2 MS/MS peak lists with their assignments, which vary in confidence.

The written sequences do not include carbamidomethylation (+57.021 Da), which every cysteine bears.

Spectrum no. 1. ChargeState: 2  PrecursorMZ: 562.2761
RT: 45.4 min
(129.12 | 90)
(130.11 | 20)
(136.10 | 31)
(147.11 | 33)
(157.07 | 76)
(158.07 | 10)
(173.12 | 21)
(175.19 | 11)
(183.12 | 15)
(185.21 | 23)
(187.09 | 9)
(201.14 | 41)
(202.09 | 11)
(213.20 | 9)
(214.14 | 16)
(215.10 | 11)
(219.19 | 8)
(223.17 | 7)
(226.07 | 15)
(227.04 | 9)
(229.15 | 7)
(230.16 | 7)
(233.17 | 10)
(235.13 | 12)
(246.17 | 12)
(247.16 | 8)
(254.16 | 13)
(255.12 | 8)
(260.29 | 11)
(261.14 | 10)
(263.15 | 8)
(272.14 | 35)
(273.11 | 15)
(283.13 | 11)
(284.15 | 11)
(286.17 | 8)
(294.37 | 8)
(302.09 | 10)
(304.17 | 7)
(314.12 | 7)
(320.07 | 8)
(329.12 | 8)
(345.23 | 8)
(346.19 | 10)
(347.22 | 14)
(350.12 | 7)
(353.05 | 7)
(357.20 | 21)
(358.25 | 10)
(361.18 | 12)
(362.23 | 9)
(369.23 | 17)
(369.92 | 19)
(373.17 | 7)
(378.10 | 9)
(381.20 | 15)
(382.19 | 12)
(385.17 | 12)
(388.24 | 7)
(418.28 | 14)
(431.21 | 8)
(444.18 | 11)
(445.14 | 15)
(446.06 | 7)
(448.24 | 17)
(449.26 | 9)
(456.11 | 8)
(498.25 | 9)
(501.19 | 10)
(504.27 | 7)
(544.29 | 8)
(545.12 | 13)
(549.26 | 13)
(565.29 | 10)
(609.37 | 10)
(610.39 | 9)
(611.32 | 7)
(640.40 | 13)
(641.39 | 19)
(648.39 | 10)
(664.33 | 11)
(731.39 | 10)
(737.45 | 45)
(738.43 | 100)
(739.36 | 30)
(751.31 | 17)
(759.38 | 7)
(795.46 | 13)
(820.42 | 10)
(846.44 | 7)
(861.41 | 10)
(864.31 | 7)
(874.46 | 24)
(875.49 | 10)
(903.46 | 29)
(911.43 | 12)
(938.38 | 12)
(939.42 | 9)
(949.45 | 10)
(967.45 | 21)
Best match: GVGDMVM(+15.99)ATVK, 55%; alternatively GVGDM(+15.99)VMATVK, 45%
Precursor neutral mass: 1122.538 Da
Interpreted peaks for the first candidate:
- y1+, 147.11
- y2+, 246.17
- y3+, 347.22
- y4+, 418.28
- y5+, 565.29
- y6+, 664.33
- y7+, 795.46
- y9+, 967.45
- b2+, 157.07
- b3+, 214.14
- y2-NH3+, 229.15
- b8-H2O+, 759.38
- a2+, 129.12

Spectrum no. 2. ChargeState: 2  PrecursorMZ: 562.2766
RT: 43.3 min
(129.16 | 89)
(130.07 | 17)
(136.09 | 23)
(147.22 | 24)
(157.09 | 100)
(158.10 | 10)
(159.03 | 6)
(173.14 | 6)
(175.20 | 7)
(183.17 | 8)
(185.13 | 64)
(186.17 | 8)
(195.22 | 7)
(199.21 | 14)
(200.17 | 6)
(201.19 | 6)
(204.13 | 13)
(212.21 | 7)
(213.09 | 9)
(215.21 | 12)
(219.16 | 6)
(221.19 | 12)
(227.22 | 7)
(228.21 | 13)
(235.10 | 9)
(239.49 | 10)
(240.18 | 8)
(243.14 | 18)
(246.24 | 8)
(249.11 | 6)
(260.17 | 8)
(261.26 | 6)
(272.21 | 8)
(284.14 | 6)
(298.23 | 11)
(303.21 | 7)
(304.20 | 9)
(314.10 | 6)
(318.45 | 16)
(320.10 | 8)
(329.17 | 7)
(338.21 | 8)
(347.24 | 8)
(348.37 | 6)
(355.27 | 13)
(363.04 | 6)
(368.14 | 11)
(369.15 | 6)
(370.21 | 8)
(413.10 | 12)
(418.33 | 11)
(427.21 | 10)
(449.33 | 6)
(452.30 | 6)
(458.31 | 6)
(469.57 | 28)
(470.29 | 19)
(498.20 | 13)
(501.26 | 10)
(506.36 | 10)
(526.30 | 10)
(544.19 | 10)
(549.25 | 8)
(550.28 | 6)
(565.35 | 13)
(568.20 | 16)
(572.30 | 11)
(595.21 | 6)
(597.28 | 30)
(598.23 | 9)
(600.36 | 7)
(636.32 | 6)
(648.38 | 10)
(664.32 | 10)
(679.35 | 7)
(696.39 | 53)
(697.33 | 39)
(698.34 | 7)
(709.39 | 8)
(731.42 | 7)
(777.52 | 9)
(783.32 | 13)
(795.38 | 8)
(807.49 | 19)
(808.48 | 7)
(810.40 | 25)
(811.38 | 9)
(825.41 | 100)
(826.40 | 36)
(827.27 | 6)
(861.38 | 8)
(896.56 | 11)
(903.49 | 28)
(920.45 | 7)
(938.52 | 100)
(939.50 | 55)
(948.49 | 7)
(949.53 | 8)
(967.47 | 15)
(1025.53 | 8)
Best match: GVGDMVM(+15.99)ATVK, 65%; alternatively GVGDM(+15.99)VMATVK, 35%
Precursor neutral mass: 1122.539 Da
Interpreted peaks for the first candidate:
- y1+, 147.22
- y2+, 246.24
- y3+, 347.24
- y4+, 418.33
- y5+, 565.35
- y6+, 664.32
- y7+, 795.38
- y9+, 967.47
- b2+, 157.09
- y2-H2O+, 228.21
- a2+, 129.16
- b8+ or y7-H2O+, 777.52

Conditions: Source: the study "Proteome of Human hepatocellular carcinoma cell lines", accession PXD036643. Sample organism: Homo sapiens. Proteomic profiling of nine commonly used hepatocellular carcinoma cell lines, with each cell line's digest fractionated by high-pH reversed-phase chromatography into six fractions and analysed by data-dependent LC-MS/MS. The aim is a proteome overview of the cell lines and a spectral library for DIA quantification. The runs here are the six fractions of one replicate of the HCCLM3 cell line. Sample details: run type: fraction series; strain: HCCLM3; material: cultured cells; health: hepatocellular carcinoma; medium: DMEM with 10% fetal bovine serum; extract: whole-cell lysate tryptic peptides, high-pH reversed-phase fractionated; fraction: 4. The protein sample was treated with trypsin for digestion. The spectra come from Q Exactive HF, and fragmentation was by HCD. Fragments were measured at unit resolution, so match them within 0.5 m/z.